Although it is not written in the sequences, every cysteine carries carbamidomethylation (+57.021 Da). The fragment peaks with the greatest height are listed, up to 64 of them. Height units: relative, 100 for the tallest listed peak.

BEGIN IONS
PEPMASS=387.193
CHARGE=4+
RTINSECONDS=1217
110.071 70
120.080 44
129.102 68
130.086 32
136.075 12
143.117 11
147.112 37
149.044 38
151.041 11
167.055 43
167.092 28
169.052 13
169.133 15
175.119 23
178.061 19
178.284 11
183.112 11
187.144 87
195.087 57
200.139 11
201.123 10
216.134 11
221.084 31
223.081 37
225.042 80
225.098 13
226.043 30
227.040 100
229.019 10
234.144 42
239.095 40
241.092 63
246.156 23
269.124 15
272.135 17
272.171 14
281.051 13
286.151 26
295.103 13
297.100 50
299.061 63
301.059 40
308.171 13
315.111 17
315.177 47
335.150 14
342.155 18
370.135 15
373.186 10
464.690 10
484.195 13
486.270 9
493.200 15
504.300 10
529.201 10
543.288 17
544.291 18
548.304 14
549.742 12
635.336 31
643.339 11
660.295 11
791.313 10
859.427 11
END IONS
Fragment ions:
ion	m/z
y1	147.112
y2	234.144
y5	548.304
y6	635.336
y8	859.427
y1-H2O	129.102
y1-NH3	130.086
y2-H2O	216.134
a2	187.144
internal-LGH	308.171
internal-GHF	342.155
immonium H	110.071
immonium F	120.080
Proposed peptide: TLGHFMSHSSNISK (confidence 0.90)
PTMs: none
Theoretical neutral mass: 1544.7406 Da
Intensity explained: 28%
Cleavages seen: 5 of 13
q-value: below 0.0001
Protein match: E3 ubiquitin-protein ligase MARCHF8 (MARCHF8, Q5T0T0)
Location: 38-51
Taxon: Homo sapiens

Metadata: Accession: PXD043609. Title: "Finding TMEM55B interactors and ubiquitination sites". The sample was sourced from Homo sapiens. Experimental condition: strain: U2OS; material: cells; genotype: overexpression of TMEM55B-GFP; extract: GFP immunoprecipitation, gel bands. The protein sample was treated with trypsin for digestion. Data were collected with HCD fragmentation on Orbitrap Fusion Lumos.